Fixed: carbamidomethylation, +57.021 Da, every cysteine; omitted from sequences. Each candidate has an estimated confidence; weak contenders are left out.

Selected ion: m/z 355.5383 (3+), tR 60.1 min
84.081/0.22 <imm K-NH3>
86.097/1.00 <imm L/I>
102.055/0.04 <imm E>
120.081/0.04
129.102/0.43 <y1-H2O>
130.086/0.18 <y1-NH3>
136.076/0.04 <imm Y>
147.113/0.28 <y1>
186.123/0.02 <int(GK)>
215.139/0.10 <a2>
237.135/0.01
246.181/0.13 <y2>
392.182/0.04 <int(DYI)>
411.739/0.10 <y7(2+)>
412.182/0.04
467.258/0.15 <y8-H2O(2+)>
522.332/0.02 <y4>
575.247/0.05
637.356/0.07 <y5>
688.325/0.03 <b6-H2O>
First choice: LEGKDYIVK
ID confidence: 99%
Other possibilities: none
Formula: C49H81N11O15; Calculated mass: 1063.5914 Da; Precursor mass error: +1.6 ppm; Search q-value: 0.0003; Protein: Ribosome-binding ATPase YchF (ychF, Q88PX9); Protein positions: 347-355; Precursor neutral mass: 1063.593 Da

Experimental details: Sample from Pseudomonas putida KT2440. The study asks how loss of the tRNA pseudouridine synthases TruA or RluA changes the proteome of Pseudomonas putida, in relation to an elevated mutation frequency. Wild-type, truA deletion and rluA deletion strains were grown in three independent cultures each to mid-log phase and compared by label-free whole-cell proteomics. Conditions of this sample: strain: PaW85 (KT2440 isogenic); material: whole cells; genotype: wild type; medium: M9 glucose + casamino acids; time: mid-log phase. The digesting enzyme was trypsin. Spectra were acquired on LTQ Orbitrap XL.